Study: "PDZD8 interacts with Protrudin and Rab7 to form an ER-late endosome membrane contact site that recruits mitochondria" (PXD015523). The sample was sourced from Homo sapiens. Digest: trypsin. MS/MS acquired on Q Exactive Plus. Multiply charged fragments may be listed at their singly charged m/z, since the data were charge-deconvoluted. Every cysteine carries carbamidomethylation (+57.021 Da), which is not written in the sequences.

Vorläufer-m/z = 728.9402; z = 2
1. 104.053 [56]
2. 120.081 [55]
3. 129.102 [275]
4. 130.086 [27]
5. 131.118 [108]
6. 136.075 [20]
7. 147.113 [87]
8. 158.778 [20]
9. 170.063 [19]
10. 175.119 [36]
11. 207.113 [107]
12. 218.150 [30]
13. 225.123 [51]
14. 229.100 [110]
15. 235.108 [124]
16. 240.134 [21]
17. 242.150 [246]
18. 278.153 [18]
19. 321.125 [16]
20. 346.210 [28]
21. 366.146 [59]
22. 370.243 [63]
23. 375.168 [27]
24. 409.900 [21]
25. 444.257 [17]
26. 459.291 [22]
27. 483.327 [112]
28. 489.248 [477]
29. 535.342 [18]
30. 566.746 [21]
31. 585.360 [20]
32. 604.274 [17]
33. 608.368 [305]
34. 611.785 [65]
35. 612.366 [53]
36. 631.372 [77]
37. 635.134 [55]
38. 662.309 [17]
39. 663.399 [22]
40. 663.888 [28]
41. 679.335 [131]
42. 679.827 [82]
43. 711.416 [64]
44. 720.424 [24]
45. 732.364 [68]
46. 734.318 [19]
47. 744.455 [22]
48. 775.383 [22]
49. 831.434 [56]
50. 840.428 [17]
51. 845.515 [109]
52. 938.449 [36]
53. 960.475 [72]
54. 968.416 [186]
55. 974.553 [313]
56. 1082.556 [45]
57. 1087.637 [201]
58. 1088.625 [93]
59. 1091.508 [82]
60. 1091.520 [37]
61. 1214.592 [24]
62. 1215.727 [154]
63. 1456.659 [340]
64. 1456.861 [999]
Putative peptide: LQKLETLTALQAK
Certainty: 0.99
Modified residues: none; Elemental formula: C65H117N17O20; Monoisotopic mass: 1455.8661 Da; Mass error: -0.2 ppm; Share of listed intensity explained: 37%; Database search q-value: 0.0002; From protein: Acyl-CoA-binding domain-containing protein 5 (ACBD5, Q5T8D3); Protein positions: 467-479; Species: Homo sapiens; Order not shown by the fragments: L1-Q2, T8-A9
Marked peaks: y9+ at 974.553, y11++ at 608.368, y1-H2O+ at 129.102, b2+ at 242.150, y10+ at 1087.637, y11+ at 1215.727, b4+ at 483.327, y8+ at 845.515, y1+ at 147.113, y6+ at 631.372, b3+ at 370.243, b5+ at 612.366, b2-NH3+ at 225.123, y2+ at 218.150, y3+ at 346.210, y12-NH3++ at 663.888, y1-NH3+ at 130.086, prec-NH3++ at 720.424, y4+ at 459.291, y12-H2O++ at 663.399, y7+ at 744.455